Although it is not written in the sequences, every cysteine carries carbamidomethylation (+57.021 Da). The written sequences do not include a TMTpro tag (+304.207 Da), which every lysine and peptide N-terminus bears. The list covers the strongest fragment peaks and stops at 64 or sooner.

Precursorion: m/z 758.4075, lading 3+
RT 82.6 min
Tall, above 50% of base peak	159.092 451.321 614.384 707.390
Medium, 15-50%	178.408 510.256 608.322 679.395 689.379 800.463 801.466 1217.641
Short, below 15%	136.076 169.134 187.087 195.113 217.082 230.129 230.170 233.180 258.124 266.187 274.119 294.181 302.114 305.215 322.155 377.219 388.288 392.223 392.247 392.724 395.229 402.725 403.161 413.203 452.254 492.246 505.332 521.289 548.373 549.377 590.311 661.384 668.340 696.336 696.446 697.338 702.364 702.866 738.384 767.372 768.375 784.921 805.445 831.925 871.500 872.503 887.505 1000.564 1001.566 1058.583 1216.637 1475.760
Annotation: 451.321 -> y1, 614.384 -> y2, 800.463 -> y3, 871.500 -> y4, 392.247 -> b1, 521.289 -> b2, 608.322 -> b3, 707.390 -> b4, 1000.564 -> b7, 1216.637 -> b9, 392.223 -> y3-NH3++, 590.311 -> b3-H2O, 689.379 -> b4-H2O, 679.395 -> a4, 195.113 -> internal PP, 217.082 -> internal ES, 230.129 -> internal WA-CO, 258.124 -> internal WA, 274.119 -> internal DW-CO, 294.181 -> internal VPP, 302.114 -> internal DW, 395.229 -> internal PPVT, 403.161 -> internal TDW, 413.203 -> internal ESVP, 510.256 -> internal PPVTD, 696.336 -> internal PPVTDW, 136.076 -> imm Y, 159.092 -> imm W, 305.215 -> intact tag, 1001.566 -> b7 13C
Proposed peptide: SESVPPVTDWAWYK - 0.99
PTMs: only the fixed ones | Theoretical neutral mass: 2272.2025 Da | Intensity explained: 70% | Bond coverage: 10 of 13 | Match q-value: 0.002 | Protein match: Basigin (BSG, P35613) | Location: 244-257 | Organism: Homo sapiens | Precursor neutral mass: 2272.201 Da

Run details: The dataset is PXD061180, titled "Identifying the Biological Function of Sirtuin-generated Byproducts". Derived from Homo sapiens. Experimental condition: strain: HCT116; material: cell lysate; extract: soluble fraction after 48-58 °C heat gradient; multiplexed treatments: water control, O-acetyl-ADP-ribose, ADP-ribose, nicotinamide, NAD, AMP (1 mM each). Digestion protease: trypsin. Data were collected with HCD fragmentation on Orbitrap Fusion Lumos.